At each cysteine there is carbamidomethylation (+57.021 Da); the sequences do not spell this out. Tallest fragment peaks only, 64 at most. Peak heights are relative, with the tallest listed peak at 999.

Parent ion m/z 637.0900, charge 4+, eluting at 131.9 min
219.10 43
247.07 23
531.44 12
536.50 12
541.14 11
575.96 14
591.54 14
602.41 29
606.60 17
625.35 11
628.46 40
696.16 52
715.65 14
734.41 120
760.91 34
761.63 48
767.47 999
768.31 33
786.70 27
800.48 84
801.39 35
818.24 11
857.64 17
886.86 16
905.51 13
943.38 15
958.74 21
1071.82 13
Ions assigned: 767.47 y19+++; 734.41 y18+++; 800.48 y20+++ or b20+++; 219.10 a2; 760.91 y12++; 247.07 b2
Leading candidate: FVVDSILHDIKPYITELHYDK (almost certain, 99%)
Mods: none; Elemental formula: C120H181N27O34; Calculated mass: 2544.3264 Da; Precursor mass error: +1.8 ppm; Explained intensity: 73%; Bonds covered: 3 of 20; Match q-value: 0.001; Protein: isochorismate synthase (NWMN_0912, A0A0H3KFK7); Location: 305-325; Taxon: Staphylococcus aureus; Order not shown by the fragments: F1-V2, D4-D9, I10-K21

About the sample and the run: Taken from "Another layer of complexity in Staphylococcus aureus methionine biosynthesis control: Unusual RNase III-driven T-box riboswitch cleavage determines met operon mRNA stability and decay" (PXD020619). Species of origin: Staphylococcus aureus subsp. aureus str. Newman. Sample conditions: strain: Newman; material: cells; medium: chemically defined medium without methionine; treatment: methionine addition after methionine deprivation; dose: 10 mM methionine; time: 240 min after methionine addition; method: Orbitrap Elite, label-free. enzyme=trypsin. The method of fragmentation was CID. Fragment m/z values are accurate only to about 0.5.